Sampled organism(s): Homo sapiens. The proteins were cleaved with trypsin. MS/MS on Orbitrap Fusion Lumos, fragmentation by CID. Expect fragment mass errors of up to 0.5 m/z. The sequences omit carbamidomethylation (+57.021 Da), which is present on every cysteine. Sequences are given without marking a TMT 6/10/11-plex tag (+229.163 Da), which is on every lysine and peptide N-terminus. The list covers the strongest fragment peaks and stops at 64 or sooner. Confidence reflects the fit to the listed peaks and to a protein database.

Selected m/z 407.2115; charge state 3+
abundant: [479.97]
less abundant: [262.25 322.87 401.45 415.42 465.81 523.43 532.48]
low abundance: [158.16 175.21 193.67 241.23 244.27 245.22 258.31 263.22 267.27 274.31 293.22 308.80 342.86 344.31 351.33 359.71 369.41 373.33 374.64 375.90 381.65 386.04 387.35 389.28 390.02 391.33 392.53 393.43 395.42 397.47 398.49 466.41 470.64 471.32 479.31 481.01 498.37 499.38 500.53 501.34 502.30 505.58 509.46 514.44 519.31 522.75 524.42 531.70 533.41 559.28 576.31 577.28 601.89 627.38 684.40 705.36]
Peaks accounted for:
ion	m/z
y1	175.21
y2	262.25
y3	391.33
y4	519.31
y5	576.31
y6	705.36
b3++	322.87
b4++	351.33
b5++	415.42
b6++	479.97
b7++	523.43
b2-NH3	498.37
b3-NH3	627.38
parent-H2O+++	401.45
b2-NH3 13C	499.38
y5 13C	577.28
Best hit: REEGQESR
Match confidence: 99%
Alternatives: none close
Molecular formula: C45[13C]4H83N16[15N]O19; Calculated mass: 1218.6156 Da; Precursor mass error: -2.4 ppm; Protein: RNA-binding protein 6 (RBM6, P78332); Position in protein: 607-614; Protein's organism: Homo sapiens; Precursor neutral mass: 1218.613 Da